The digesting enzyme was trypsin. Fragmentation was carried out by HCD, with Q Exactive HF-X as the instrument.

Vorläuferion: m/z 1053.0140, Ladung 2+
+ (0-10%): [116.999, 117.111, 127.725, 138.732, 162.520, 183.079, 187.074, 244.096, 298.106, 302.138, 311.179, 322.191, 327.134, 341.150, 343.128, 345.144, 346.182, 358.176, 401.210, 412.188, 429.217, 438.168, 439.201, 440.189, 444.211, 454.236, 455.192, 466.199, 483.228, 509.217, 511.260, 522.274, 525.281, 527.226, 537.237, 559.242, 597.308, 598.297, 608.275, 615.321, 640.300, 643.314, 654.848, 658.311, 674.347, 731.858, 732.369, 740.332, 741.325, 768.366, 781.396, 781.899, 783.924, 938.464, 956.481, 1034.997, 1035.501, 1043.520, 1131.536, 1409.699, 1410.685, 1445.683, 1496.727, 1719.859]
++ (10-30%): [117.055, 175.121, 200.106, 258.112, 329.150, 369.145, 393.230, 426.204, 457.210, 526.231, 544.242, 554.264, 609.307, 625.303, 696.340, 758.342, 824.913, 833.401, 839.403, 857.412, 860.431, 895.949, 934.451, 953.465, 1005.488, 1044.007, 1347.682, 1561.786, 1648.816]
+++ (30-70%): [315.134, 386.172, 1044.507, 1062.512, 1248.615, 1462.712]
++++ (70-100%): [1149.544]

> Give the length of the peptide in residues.
It has 21 residues.

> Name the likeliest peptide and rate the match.
AQDAASVDVVSGATHSSEAFR
Est. probability: 99%

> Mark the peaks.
{"175.121": "y1", "322.191": "y2", "393.230": "y3", "522.274": "y4", "609.307": "y5", "696.340": "y6", "833.401": "y7", "934.451": "y8", "1005.488": "y9", "1062.512": "y10", "1149.544": "y11", "1248.615": "y12", "1347.682": "y13", "674.347": "y13^2", "1462.712": "y14", "731.858": "y14^2", "1561.786": "y15", "781.396": "y15^2", "1648.816": "y16", "824.913": "y16^2", "1719.859": "y17", "860.431": "y17^2", "895.949": "y18^2", "953.465": "y19^2", "200.106": "b2", "315.134": "b3", "386.172": "b4", "457.210": "b5", "544.242": "b6", "643.314": "b7", "758.342": "b8", "857.412": "b9", "956.481": "b10", "1043.520": "b11", "1496.727": "b16", "1131.536": "y11-H2O", "1445.683": "y14-NH3", "183.079": "b2-NH3", "298.106": "b3-NH3", "369.145": "b4-NH3", "439.201": "b5-H2O", "440.189": "b5-NH3", "526.231": "b6-H2O", "625.303": "b7-H2O", "740.332": "b8-H2O", "839.403": "b9-H2O", "938.464": "b10-H2O", "358.176": "a4", "429.217": "a5", "615.321": "a7", "1044.007": "p-H2O^2", "1044.507": "p-NH3^2", "187.074": "int. DA", "244.096": "int. QD", "258.112": "int. DAA", "302.138": "int. SVD", "345.144": "int. DAAS", "401.210": "int. SVDV", "781.899": "y15^2 M+1"}

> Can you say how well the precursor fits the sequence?
That is an error of +14.9 ppm, since the calculated m/z is 1052.9983.

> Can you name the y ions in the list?
y1, y2, y3, y4, y5, y6, y7, y8, y9, y10, y11, y12, y13, y14, y15, y16, y17, y18 and y19.